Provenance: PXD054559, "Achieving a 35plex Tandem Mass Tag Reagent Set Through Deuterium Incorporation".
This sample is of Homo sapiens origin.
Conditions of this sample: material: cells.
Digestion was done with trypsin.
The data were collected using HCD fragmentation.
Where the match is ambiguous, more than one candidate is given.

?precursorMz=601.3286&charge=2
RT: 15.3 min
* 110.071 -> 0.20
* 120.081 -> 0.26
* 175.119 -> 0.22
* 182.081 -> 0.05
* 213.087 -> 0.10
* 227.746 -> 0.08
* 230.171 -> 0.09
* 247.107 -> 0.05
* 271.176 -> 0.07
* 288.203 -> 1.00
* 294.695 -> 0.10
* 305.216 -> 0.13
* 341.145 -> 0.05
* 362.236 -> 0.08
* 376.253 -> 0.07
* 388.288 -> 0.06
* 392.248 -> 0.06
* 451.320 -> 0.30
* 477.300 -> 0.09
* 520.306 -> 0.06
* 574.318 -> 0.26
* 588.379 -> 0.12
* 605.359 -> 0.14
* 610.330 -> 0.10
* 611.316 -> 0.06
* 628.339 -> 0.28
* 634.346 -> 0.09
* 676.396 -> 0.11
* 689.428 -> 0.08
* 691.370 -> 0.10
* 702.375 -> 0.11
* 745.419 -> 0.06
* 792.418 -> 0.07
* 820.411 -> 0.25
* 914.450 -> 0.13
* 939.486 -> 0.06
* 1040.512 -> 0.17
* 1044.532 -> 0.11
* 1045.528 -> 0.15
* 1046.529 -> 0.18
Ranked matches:
#1 (+304.21)-GPDQPDLR - 98%
PTMs: a TMTpro tag on the N-terminus
Formula: C45[13C]7H85N13[15N]2O17
Theoretical neutral mass: 1200.6423 Da
Precursor error: +0.3 ppm
Explained intensity: 45%
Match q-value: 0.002
Organism: Homo sapiens
Observed mass: 1200.643 Da
Residues the ladder does not order: P2-D3, P5-D6
Annotation:
* 110.071 -> 0.20 <unknown>
* 120.081 -> 0.26 <unknown>
* 175.119 -> 0.22 <y1>
* 182.081 -> 0.05 <unknown>
* 213.087 -> 0.10 <internal PD>
* 227.746 -> 0.08 <unknown>
* 230.171 -> 0.09 <unknown>
* 247.107 -> 0.05 <unknown>
* 271.176 -> 0.07 <y2-NH3>
* 288.203 -> 1.00 <y2>
* 294.695 -> 0.10 <unknown>
* 305.216 -> 0.13 <intact tag>
* 341.145 -> 0.05 <internal PDQ>
* 362.236 -> 0.08 <b1>
* 376.253 -> 0.07 <unknown>
* 388.288 -> 0.06 <unknown>
* 392.248 -> 0.06 <unknown>
* 451.320 -> 0.30 <unknown>
* 477.300 -> 0.09 <unknown>
* 520.306 -> 0.06 <unknown>
* 574.318 -> 0.26 <b3>
* 588.379 -> 0.12 <unknown>
* 605.359 -> 0.14 <unknown>
* 610.330 -> 0.10 <y5-H2O>
* 611.316 -> 0.06 <y5-NH3>
* 628.339 -> 0.28 <y5>
* 634.346 -> 0.09 <unknown>
* 676.396 -> 0.11 <unknown>
* 689.428 -> 0.08 <unknown>
* 691.370 -> 0.10 <unknown>
* 702.375 -> 0.11 <b4>
* 745.419 -> 0.06 <unknown>
* 792.418 -> 0.07 <unknown>
* 820.411 -> 0.25 <unknown>
* 914.450 -> 0.13 <b6>
* 939.486 -> 0.06 <unknown>
* 1040.512 -> 0.17 <unknown>
* 1044.532 -> 0.11 <unknown>
* 1045.528 -> 0.15 <unknown>
* 1046.529 -> 0.18 <unknown>